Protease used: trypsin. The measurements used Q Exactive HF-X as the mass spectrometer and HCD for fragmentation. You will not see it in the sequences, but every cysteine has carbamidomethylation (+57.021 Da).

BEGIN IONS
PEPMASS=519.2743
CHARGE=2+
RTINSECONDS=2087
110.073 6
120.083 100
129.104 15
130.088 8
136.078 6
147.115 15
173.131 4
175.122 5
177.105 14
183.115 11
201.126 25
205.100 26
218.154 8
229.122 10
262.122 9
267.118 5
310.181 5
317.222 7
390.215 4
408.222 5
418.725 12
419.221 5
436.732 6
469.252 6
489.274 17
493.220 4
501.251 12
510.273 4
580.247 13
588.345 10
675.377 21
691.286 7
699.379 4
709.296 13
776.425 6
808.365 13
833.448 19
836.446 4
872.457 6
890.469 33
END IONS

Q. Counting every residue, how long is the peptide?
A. It contains 11 residues.

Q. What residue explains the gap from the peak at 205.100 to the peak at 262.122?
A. Peak-to-peak difference 57.022; matches glycine (G), residue mass 57.021.

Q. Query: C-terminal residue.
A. K = lysine.

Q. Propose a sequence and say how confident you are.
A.
#1 FGGTSVGDVAK (0.99)

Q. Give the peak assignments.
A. 147.115 [y1 +K] | 218.154 [y2 +A] | 317.222 [y3 +V] | 489.274 [y5 +GD] | 588.345 [y6 +V] | 675.377 [y7 +S] | 776.425 [y8 +T] | 833.448 [y9 +G] | 890.469 [y10 +G] | 205.100 [b2 +FG] | 262.122 [b3 +G] | 129.104 [y1-H2O] | 130.088 [y1-NH3] | 201.126 [y2-NH3] | 408.222 [y9-H2O 2+] | 872.457 [y10-H2O] | 436.732 [y10-H2O 2+] | 177.105 [a2] | 510.273 [prec-H2O 2+] | 120.083 [imm(F)]

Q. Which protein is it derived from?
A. Aspartokinase (CNY62_02760, A0A1D2LTU5, Brochothrix thermosphacta), residues 8 to 18 (not unique: other genes encoding it, 1).

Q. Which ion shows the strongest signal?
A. Ion imm(F) is the peak at m/z 120.083: the immonium ion of phenylalanine.

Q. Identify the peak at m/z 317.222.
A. m/z 317.222 is labelled y3, which refers to the last 3 residues (VAK), charge 1+.

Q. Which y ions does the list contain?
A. y1, y2, y3, y5, y6, y7, y8, y9 and y10.